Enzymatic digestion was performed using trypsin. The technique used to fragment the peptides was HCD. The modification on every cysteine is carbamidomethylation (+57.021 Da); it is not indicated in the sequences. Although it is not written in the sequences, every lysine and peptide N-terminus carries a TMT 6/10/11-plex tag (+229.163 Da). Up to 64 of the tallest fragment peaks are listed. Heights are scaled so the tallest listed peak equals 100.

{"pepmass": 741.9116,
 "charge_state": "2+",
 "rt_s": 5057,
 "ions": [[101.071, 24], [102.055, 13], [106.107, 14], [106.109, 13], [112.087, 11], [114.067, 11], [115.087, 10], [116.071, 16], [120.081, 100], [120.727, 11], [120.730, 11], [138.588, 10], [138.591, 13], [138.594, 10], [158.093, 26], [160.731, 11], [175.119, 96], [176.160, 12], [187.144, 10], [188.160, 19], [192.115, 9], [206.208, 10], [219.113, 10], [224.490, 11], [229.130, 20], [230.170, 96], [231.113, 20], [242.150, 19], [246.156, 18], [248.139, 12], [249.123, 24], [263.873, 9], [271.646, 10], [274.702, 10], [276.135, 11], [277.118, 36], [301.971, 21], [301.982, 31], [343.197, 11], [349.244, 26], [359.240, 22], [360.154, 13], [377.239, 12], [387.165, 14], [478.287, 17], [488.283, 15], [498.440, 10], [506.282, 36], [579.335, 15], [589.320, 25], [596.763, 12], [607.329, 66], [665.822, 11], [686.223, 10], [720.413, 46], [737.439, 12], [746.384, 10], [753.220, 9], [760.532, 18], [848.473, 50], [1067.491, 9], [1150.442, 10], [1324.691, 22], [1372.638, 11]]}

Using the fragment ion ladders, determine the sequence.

The precursor appears at m/z 741.9116 with charge 2+; its neutral mass is 1481.809 Da.

Starting from water plus a proton (19.018), the y series reads from the C-terminus:
y1 175.119: +156.101 = R
y2 246.156: +71.037 = A
y3 359.240: +113.084 = L/I
y4 488.283: +129.043 = E
What remains between the final y ion and the whole peptide (MH+)? 994.53 = residues left unassigned

b ladder (N-terminus first), start = proton (1.007):
b1 377.239: +376.232 = F with the terminal +229.16
b2 506.282: +129.043 = E
b3 607.329: +101.047 = T
b4 720.413: +113.084 = L/I
b5 848.473: +128.060 = Q

Across the two ladders, b 848.473 to the complement of y 488.283: 147.07 = F

Match: FETLQFEIAR, calculated mass 1481.808 Da. Caveat: nothing in these steps tells L from I.

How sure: 99%
Ions assigned:
F immonium 120.08
tag ion 230.17
y1 175.12
b3 607.33
b5 848.47
b4 720.41
b2 506.28
internal FE 277.12
a1 349.24
y1-NH3 158.09
b3-H2O 589.32
Q immonium 101.07
internal FE-CO 249.12
y3 359.24
y2-NH3 229.13
internal LQ 242.15
y2 246.16
a2 478.29
y4 488.28
a3 579.34
E immonium 102.06
b1 377.24
internal QF-CO 248.14
internal QF 276.14
R-NH3 immonium 112.09
internal TLQ 343.20
y6-NH3 746.38